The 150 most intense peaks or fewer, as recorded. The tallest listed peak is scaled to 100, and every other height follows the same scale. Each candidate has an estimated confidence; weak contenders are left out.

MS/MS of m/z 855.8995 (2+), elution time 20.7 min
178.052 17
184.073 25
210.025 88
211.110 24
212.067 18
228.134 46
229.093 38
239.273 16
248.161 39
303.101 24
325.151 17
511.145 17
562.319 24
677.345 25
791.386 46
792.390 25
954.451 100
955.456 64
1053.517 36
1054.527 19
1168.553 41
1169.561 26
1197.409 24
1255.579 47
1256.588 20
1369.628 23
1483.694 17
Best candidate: INNNSDVYNDNSITK (near certain, 99%)
Mods: none
Molecular formula: C70H111N21O29
Calculated monoisotopic mass: 1709.7857 Da
Precursor error: -0.7 ppm
Bonds covered: 10 of 14
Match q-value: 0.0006
Measured neutral mass: 1709.784 Da
Order not fixed by the main ion series: I1-N2, N11-I13, T14-K15
Annotated peaks:
211.110 → b2-NH3
228.134 → b2
229.093 → internal NN
248.161 → y2
325.151 → b3-NH3
562.319 → y5
677.345 → y6
791.386 → y7
792.390 → y7 isotope
954.451 → y8
955.456 → y8 isotope
1053.517 → y9
1054.527 → y9 isotope
1168.553 → y10
1169.561 → y10 isotope
1255.579 → y11
1256.588 → y11 isotope
1369.628 → y12

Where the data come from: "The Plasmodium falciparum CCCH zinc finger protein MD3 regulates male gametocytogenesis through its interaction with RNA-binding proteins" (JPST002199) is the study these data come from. The study asks how the CCCH zinc finger protein MD3 controls male gametocyte development in Plasmodium falciparum. Proximity labelling (BioID) of MD3 in gametocytes, followed by mass spectrometry of the biotinylated proteins, was used to map its interaction network. BioID proximity labelling in gametocytes, streptavidin enrichment of biotinylated proteins, then LC-MS/MS proteomics. Conditions of this sample: organism: Plasmodium falciparum. Digestion was done with trypsin. The peptide ions were fragmented by HCD.